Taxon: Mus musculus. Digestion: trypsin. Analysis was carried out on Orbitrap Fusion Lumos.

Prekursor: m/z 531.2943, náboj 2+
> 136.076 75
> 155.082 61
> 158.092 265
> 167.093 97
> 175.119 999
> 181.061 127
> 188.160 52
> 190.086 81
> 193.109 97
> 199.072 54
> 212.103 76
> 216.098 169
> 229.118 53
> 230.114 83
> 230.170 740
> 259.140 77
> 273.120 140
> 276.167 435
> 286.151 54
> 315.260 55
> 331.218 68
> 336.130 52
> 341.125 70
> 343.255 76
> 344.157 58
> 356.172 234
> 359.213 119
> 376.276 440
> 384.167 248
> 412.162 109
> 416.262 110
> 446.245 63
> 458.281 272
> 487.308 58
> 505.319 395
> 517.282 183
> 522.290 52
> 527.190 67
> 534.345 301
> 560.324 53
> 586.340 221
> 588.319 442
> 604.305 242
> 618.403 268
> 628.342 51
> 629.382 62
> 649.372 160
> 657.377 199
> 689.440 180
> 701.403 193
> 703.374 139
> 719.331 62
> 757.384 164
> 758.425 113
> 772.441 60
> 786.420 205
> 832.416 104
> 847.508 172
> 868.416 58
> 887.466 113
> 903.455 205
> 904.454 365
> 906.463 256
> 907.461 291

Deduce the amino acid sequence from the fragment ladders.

At charge 2+, a precursor m/z of 531.2943 gives a neutral mass of 1060.574 Da.

b ions in order from the N-terminus, measured from a proton (1.007):
b1 359.213: +358.206 = E with the terminal +229.16
b2 446.245: +87.032 = S
b3 517.282: +71.037 = A
b4 588.319: +71.037 = A
b5 701.403: +113.084 = L/I
b6 772.441: +71.038 = A
b7 887.466: +115.025 = D
(MH+ - H2O) less the final b ion: 156.10 = R

The peptide that matches is (tmt)-ESAALADR, with a calculated mass of 1060.572 Da. Telling L from I takes more than these masses.

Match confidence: fairly confident
Assigned peaks: 175.119 -> y1 +R, 703.374 -> y7, 359.213 -> b1 +(tmt)-E, 446.245 -> b2 +S, 517.282 -> b3 +A, 588.319 -> b4 +A, 701.403 -> b5 +L, 772.441 -> b6 +A, 887.466 -> b7 +D, 158.092 -> y1-17, 273.120 -> y2-17, 344.157 -> y3-17, 331.218 -> a1, 560.324 -> a4, 522.290 -> precursor-18(2+), 212.103 -> int SAA-18, 230.114 -> int SAA, 230.170 -> tag ion